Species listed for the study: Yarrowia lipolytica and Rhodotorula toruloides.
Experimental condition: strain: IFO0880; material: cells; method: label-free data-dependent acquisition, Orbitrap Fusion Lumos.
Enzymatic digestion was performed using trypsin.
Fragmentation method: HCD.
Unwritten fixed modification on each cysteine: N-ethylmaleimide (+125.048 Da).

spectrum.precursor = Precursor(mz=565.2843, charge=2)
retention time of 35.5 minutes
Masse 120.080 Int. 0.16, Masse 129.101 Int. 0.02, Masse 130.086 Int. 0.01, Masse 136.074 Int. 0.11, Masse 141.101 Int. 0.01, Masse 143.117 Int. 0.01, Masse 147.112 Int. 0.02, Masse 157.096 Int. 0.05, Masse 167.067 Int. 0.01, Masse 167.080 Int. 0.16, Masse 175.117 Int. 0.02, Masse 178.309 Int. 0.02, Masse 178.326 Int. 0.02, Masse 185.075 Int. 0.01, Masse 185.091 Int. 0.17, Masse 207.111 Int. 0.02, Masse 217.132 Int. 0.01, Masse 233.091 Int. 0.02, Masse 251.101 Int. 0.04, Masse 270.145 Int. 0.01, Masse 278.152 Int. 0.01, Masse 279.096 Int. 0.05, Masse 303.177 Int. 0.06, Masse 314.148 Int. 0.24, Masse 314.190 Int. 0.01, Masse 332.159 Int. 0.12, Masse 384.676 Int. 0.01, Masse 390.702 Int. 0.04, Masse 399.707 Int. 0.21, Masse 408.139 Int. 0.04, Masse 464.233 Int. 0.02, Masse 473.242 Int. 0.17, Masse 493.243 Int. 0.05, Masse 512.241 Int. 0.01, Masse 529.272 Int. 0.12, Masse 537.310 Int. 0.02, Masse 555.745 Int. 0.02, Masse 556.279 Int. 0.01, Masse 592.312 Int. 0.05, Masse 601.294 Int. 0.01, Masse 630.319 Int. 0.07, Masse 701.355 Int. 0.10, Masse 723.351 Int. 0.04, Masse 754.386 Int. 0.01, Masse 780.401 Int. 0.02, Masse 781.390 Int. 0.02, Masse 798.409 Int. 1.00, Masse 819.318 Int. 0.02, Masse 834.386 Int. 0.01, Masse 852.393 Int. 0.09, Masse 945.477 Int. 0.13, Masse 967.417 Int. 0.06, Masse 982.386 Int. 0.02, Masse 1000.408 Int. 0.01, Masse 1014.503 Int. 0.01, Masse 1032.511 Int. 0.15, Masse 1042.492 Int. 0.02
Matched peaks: 120.080 imm F, 157.096 a_2, 167.080 b_2-18, 175.117 y_1, 185.091 b_2, 270.145 int. PAT, 303.177 y_2, 314.148 b_3-18, 332.159 b_3, 390.702 y_7-18^2+, 399.707 y_7^2+, 464.233 y_8-18^2+, 473.242 y_8^2+, 512.241 y_4-17, 529.272 y_4, 556.279 precursor-18^2+, 601.294 b_6, 630.319 y_5, 701.355 y_6, 780.401 y_7-18, 798.409 y_7, 945.477 y_8, 1014.503 y_9-18, 1032.511 y_9
Interpretation: PSFPATPEQR
Reliability: 99%
Elemental formula: C50H76N14O16
Precursor error: -2.1 ppm
Share of listed intensity explained: 77%